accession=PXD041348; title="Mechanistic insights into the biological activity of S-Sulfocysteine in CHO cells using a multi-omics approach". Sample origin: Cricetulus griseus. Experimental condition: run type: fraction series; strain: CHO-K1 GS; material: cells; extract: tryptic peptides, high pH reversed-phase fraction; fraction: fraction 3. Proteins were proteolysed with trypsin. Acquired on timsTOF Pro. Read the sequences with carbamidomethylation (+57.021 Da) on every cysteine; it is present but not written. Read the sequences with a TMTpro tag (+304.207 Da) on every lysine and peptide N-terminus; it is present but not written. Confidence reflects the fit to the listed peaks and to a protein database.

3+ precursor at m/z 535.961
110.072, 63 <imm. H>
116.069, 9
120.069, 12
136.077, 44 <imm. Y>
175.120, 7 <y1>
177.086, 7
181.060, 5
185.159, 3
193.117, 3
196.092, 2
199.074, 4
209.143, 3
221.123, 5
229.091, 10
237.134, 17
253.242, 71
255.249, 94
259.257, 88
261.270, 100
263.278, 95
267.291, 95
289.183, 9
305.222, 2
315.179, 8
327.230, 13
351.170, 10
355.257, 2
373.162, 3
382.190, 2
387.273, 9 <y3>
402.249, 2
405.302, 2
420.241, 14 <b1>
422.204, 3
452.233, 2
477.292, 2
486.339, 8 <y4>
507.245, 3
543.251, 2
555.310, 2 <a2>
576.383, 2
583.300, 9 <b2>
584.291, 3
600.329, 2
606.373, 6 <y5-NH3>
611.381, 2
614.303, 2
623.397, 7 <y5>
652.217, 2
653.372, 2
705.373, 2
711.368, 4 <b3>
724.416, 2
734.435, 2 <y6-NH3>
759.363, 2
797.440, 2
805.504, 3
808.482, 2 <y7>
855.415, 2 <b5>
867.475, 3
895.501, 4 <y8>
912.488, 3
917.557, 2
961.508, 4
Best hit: DYQSGQHVIVR
Probability correct: 0.99
PTMs: only the fixed ones; Molecular formula: C64[13C]7H113N19[15N]2O21; Calculated monoisotopic mass: 1604.8595 Da; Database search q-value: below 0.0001; From protein: Vesicle-fusing ATPase (NSF, P18708); Position in protein: 28-38; Stretches of unproven order: I9-V10